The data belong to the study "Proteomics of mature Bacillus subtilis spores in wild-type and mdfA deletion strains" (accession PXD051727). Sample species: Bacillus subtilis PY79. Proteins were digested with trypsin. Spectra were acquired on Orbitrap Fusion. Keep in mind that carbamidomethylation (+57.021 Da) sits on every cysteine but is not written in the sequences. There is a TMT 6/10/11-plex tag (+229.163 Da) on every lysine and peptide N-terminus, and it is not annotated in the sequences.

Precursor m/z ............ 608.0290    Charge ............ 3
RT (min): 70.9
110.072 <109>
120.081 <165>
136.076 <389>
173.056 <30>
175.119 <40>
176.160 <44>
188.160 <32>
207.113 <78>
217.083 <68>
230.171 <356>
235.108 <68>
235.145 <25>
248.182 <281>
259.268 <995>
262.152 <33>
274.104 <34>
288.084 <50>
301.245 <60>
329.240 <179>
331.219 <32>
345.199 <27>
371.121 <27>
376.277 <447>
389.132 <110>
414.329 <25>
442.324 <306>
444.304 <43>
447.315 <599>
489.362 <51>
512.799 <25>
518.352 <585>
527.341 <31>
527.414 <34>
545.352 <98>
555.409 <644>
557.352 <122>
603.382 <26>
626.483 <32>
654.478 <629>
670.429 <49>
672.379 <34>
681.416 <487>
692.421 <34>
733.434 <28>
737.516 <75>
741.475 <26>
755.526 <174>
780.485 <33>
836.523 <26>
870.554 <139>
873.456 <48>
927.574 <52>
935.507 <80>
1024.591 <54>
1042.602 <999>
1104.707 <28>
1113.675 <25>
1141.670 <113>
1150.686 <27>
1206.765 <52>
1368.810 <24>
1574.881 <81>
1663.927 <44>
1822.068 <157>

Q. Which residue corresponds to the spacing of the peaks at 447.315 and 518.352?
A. Peak-to-peak difference 71.037; matches alanine (A), residue mass 71.037.

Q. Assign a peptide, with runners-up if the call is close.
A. VILVTDGDVYAAK
Reliability: 0.99
Other candidates: nothing close

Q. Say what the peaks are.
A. b8 at 1042.602 | b3 at 555.409 | b4 at 654.478 | y2 at 447.315 | y3 at 518.352 | y4 at 681.416 | y1 at 376.277 | immonium Y at 136.076 | cleaved tag at 230.171 | b2 at 442.324 | b1 at 329.240 | b5 at 755.526 | precursor at 1822.068 | b6 at 870.554 | b9 at 1141.670 | internal-TDGD at 389.132 | y7-NH3 at 935.507 | internal-YA-CO at 207.113 | b5-H2O at 737.516 | internal-YA at 235.108 | internal-TD at 217.083 | a1 at 301.245 | b8-H2O at 1024.591 | b7 at 927.574 | internal-DGD at 288.084 | internal-TDG at 274.104 | a3 at 527.414 | y5 at 780.485 | a4 at 626.483 | internal-DG at 173.056 | a9 at 1113.675 | a2 at 414.329